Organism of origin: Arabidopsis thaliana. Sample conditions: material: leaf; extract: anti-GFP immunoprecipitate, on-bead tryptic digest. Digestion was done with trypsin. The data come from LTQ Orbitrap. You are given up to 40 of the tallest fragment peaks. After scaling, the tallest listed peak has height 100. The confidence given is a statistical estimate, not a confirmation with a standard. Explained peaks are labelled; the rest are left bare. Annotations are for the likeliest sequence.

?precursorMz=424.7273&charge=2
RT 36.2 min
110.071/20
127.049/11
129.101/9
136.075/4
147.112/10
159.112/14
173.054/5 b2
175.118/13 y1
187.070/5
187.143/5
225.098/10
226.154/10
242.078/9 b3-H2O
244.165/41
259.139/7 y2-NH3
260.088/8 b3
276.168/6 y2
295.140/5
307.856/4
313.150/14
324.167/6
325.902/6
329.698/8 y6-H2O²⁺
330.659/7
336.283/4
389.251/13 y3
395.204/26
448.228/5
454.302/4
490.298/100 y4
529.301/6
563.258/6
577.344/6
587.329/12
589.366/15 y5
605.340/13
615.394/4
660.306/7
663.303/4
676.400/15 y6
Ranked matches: {"GDSVTITR": "near certain"}
Calculated monoisotopic mass: 847.4399 Da
Mass error: +0.1 ppm
Peptide ends: one end was not made by the enzyme